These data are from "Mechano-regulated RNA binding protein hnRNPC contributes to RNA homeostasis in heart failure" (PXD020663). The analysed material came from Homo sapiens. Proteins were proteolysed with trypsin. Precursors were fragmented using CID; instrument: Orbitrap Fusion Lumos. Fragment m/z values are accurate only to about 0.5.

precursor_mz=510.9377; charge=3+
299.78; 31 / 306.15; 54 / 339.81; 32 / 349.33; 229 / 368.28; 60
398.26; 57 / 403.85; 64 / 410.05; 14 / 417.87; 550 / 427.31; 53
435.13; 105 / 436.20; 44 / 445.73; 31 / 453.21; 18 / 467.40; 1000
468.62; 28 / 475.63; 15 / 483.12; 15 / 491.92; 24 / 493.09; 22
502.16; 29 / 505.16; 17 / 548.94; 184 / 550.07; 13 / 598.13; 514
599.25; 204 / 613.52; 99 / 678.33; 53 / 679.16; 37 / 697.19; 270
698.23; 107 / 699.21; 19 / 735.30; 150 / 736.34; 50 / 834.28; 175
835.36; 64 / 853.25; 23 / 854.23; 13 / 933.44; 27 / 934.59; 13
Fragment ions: 299.78 (y4++) | 306.15 (y2) | 349.33 (y5++) | 417.87 (b5++) | 427.31 (y7++) | 435.13 (y3) | 436.20 (b1) | 467.40 (b6++) | 491.92 (y8++) | 548.94 (b7++) | 598.13 (y4) | 599.25 (y4 M+1) | 613.52 (b8++) | 678.33 (b3) | 697.19 (y5) | 698.23 (y5 M+1) | 735.30 (b4) | 736.34 (b4 M+1) | 834.28 (b5) | 853.25 (y7) | 854.23 (y7 M+1) | 933.44 (b6) | 934.59 (b6 M+1)
Interpretation: [+304.2071]-MIEGVVYEMR [confident, 99%]
Chemical formula: C61[13C]7H112N14[15N]2O19S2
Calculated mass: 1529.7907 Da
Precursor mass error: +0.4 ppm
Backbone bonds with an ion: 8 of 9
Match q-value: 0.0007
Source protein: Myosin-binding protein C, cardiac-type (MYBPC3, Q14896)
Species: Homo sapiens
Residues whose order the peaks leave open: M9-R10